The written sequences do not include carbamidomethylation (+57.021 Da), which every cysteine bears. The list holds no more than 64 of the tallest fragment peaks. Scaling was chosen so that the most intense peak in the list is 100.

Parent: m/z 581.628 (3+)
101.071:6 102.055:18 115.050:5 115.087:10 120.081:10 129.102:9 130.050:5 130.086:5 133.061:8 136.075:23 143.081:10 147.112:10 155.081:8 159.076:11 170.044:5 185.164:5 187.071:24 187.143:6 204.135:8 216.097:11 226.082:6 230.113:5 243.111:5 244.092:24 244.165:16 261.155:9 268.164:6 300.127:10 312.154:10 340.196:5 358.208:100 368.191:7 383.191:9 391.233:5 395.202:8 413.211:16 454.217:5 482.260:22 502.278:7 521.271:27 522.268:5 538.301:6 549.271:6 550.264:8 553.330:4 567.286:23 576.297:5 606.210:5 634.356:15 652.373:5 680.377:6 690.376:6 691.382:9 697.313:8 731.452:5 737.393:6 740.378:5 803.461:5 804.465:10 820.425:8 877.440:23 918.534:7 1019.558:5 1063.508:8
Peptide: QNGLPGIGEGGELYPGGK - 99%
Modified residues: none
Formula: C76H119N21O26
Calculated mass: 1741.8635 Da
Intensity explained: 65%
Bond coverage: 14 of 17
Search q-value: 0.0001
Peaks accounted for:
101.071 6 a1
102.055 18 immonium E
115.050 5 int. GG
115.087 10 ?
120.081 10 ?
129.102 9 y1-18
130.050 5 ?
130.086 5 y1-17
133.061 8 ?
136.075 23 immonium Y
143.081 10 ?
147.112 10 y1
155.081 8 int. PG
159.076 11 int. GE-28
170.044 5 ?
185.164 5 ?
187.071 24 int. GE
187.143 6 ?
204.135 8 y2
216.097 11 ?
226.082 6 b2-17
230.113 5 ?
243.111 5 b2
244.092 24 int. GEG
244.165 16 ?
261.155 9 y3
268.164 6 int. GLP
300.127 10 b3
312.154 10 ?
340.196 5 y4-18
358.208 100 y4
368.191 7 ?
383.191 9 ?
391.233 5 ?
395.202 8 b4-18
413.211 16 b4
454.217 5 ?
482.260 22 ?
502.278 7 ?
521.271 27 y5
522.268 5 ?
538.301 6 ?
549.271 6 b6-18
550.264 8 b6-17
553.330 4 ?
567.286 23 b6
576.297 5 ?
606.210 5 ?
634.356 15 y6
652.373 5 a7
680.377 6 b7
690.376 6 ?
691.382 9 ?
697.313 8 ?
731.452 5 ?
737.393 6 b8
740.378 5 ?
803.461 5 ?
804.465 10 ?
820.425 8 y8
877.440 23 y9
918.534 7 ?
1019.558 5 ?
1063.508 8 y11

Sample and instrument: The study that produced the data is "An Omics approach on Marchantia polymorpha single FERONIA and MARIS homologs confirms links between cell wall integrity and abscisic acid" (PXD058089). Source organism: Marchantia polymorpha. Thalli with rhizoids ground, urea/DTT extraction, chloroform-methanol precipitation, trypsin digest; pooled library SCX StageTip fractionation; EASY-nLC 1200 C18 nanoLC, Q Exactive Plus, data-dependent Top15 HCD. Sample details: run type: fraction series; material: thallus with rhizoids; pooled conditions: Tak-1, Tak-2, Mpfer-1, Mpmri-1; extract: strong cation exchange fractionation; fraction: SCX fraction 5. The protein sample was treated with trypsin for digestion. For these measurements the instrument was Q Exactive Plus and fragmentation was done by HCD.